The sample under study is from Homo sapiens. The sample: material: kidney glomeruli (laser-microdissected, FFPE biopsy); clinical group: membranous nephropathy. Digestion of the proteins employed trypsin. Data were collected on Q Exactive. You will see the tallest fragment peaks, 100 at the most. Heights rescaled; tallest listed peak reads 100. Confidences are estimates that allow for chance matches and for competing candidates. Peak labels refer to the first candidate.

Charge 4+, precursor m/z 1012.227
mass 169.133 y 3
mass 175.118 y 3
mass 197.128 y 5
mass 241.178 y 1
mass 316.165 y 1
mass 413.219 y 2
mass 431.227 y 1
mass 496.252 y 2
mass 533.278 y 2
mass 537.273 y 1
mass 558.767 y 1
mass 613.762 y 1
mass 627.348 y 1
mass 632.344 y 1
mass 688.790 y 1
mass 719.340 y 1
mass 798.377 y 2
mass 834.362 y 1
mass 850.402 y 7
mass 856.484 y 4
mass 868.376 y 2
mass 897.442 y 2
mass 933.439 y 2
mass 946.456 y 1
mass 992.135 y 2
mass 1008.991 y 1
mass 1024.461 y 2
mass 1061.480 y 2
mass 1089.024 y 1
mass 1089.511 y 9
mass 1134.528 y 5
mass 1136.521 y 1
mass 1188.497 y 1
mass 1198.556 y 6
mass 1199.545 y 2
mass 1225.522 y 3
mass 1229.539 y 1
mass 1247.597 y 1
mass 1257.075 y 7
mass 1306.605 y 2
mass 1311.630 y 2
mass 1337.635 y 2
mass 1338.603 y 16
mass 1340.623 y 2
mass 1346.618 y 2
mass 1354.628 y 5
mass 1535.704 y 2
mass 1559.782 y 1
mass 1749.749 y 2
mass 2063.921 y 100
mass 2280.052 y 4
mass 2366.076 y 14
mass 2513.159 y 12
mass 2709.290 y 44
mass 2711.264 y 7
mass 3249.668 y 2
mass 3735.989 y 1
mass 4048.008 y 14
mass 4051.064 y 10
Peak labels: 175.118 [y1 +R], 537.273 [y4 +YAQ], 834.362 [y6 +C[+57.0215]H], 933.439 [y7 +V], 1061.480 [y8 +Q], 1198.556 [y9 +H], 1311.630 [y10 +I], 2063.921 [y16], 1354.628 [y22++], 850.402 [b8], 1225.522 [b12], 1338.603 [b13 +L], 169.133 [internal PV-CO], 197.128 [internal PV], 316.165 [internal PFA], 431.227 [internal PVFS]
Putative IDs:
1) AHN[+0.9840]QDLGLAGSC[+57.0215]LPVFSTLPFAYC[+57.0215]NIHQVC[+57.0215]HYAQR - 0.60
2) AHNQ[+0.9840]DLGLAGSC[+57.0215]LPVFSTLPFAYC[+57.0215]NIHQVC[+57.0215]HYAQR - 0.20
The peaks do not settle the modification site.
Measured neutral mass: 4044.879 Da